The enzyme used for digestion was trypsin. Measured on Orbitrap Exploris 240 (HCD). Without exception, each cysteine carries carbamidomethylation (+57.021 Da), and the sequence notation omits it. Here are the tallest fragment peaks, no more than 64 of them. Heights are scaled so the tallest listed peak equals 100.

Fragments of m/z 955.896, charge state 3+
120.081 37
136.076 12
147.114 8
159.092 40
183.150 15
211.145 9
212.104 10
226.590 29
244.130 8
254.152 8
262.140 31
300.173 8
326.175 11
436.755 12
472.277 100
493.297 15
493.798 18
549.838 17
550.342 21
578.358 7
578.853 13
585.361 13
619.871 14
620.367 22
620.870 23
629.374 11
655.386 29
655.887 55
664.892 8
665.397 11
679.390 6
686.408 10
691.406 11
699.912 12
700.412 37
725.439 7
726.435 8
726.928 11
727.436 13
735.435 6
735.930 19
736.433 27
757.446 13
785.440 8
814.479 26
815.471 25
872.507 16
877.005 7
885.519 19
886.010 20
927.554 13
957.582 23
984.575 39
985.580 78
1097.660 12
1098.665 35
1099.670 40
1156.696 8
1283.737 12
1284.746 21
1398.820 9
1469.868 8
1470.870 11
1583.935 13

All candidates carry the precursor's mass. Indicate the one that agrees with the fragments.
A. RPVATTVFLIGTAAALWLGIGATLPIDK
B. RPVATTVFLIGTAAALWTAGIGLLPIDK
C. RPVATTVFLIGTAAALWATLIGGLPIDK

A, sequence RPVATTVFLIGTAAALWLGIGATLPIDK.

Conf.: 99%
Annotated peaks:
120.08 → Imm-F
147.11 → y1
159.09 → Imm-W
183.15 → int LP-CO
211.15 → int LP
244.13 → y2-H2O
254.15 → b5-H2O++
262.14 → y2
300.17 → int LW
326.18 → int PID
436.76 → b8++
472.28 → y4
493.30 → b9++
493.80 → b9++ iso1
549.84 → b10++
550.34 → b10++ iso1
578.36 → b11++
585.36 → y5
619.87 → b12-H2O++
620.37 → b12-NH3++
620.87 → b12-NH3++ iso1
655.39 → b13-H2O++
655.89 → b13-NH3++
686.41 → y6
691.41 → b14-NH3++
699.91 → b14++
725.44 → b7
726.44 → b15-H2O++
726.93 → b15-NH3++
727.44 → b15-NH3++ iso1
735.44 → b15++
757.45 → y7
814.48 → y8
872.51 → b8
927.55 → y9
984.58 → y10
985.58 → b9
1097.66 → y11
1098.67 → b10
1099.67 → b10 iso1
1283.74 → y12
1398.82 → b14
1469.87 → b15
1470.87 → b15 iso1